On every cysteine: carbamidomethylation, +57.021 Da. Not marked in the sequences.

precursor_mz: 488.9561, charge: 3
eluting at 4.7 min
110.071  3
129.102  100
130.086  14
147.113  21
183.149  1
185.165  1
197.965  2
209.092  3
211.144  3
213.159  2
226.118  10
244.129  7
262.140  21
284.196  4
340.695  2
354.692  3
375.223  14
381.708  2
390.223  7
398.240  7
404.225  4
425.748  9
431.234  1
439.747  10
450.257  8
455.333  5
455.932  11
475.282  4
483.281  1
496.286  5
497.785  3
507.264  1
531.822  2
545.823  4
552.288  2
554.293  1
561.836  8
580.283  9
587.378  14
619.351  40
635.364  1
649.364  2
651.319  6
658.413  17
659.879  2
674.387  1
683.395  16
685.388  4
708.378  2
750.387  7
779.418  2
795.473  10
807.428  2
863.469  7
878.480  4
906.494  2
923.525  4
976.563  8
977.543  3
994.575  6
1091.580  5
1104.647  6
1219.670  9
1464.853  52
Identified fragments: 147.113 is y1 +K; 262.140 is y2 +D; 375.223 is y3 +L; 587.378 is y5 +VI; 658.413 is y6 +A; 795.473 is y7 +H; 398.240 is y7 2+; 923.525 is y8 +Q; 994.575 is y9 +A; 497.785 is y9 2+; 561.836 is y10 2+ +K; 619.351 is y11 2+ +D; 683.395 is y12 2+ +K; 455.932 is y12 3+; 404.225 is b7 2+; 878.480 is b8 +A; 439.747 is b8 2+; 977.543 is b9 +V; 545.823 is b10 2+ +I; 659.879 is b12 2+ +LD; 129.102 is y1-H2O; 130.086 is y1-NH3; 244.129 is y2-H2O; 906.494 is y8-NH3; 976.563 is y9-H2O; 1104.647 is y10-H2O; 1219.670 is y11-H2O; 674.387 is y12-H2O 2+; 211.144 is b2-NH3; 431.234 is b8-NH3 2+; 483.281 is precursor-NH3 3+; 1464.853 is precursor; 185.165 is VI-CO internal; 213.159 is VI internal; 284.196 is AVI internal; 110.071 is imm H
Peptide: VKDKAQHAVILDK (confident)
Modified residues: none
Elemental formula: C65H113N19O19
Mass error: +0.3 ppm
Explained intensity: 80%
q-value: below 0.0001
Protein: 40S ribosomal protein S25 (SMACR_08177, A0A8S8ZLJ5)
Location: 20-32
Observed mass: 1463.846 Da
Order taken from the database: none

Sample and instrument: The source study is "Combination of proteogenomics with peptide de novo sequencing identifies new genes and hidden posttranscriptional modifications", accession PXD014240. Source species: Sordaria macrospora. Sample details: strain: R19027 (wild type); genotype: wild type; genome: PRJNA391581; material: mycelium; time: 7 days; medium: BMM liquid medium; method: trypsin digestion, pH 8. Enzyme used for proteolysis: trypsin.